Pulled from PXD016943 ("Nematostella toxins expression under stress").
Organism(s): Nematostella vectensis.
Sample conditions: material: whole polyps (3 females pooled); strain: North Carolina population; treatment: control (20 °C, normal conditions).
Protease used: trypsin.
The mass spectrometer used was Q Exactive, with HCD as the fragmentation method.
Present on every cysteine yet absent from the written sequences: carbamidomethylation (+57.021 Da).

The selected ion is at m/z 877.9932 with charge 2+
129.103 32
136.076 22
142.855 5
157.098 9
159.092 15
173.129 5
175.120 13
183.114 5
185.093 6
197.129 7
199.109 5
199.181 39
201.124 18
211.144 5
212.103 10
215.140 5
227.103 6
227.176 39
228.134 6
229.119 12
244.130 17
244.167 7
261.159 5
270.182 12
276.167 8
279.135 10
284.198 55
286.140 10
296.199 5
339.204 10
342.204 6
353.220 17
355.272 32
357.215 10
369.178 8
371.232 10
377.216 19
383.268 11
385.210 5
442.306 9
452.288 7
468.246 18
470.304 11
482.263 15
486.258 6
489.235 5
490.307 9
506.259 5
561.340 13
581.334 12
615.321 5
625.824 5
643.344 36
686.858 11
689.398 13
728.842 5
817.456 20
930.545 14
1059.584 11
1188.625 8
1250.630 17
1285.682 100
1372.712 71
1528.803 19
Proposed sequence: LLGVSPEELQQALTTR
Estimated confidence: 99%
Modified residues: none; Precursor error: +8.2 ppm; Matched intensity: 69%; Bond coverage: 13 of 15; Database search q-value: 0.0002; Source protein: Uncharacterized protein (NEMVEDRAFT_v1g171362, A7SJR5); Observed mass: 1753.972 Da
Identified fragments: {"GV-CO internal": 129.103, "GV internal": 157.098, "y1": 175.120, "SP internal": 185.093, "LT-H2O internal": 197.129, "PE-CO internal": 199.109, "a2": 199.181, "LT internal": 215.140, "PE internal": 227.103, "b2": 227.176, "GVS internal": 244.130, "LGV internal": 270.182, "y2": 276.167, "b3": 284.198, "a4": 355.272, "LGVS internal": 357.215, "y3": 377.216, "b4": 383.268, "a5": 442.306, "b5-H2O": 452.288, "b5": 470.304, "y5": 561.340, "y11++": 643.344, "y12++": 686.858, "y6": 689.398, "y7": 817.456, "y8": 930.545, "y9": 1059.584, "y10": 1188.625, "y11": 1285.682, "y12": 1372.712, "y14": 1528.803}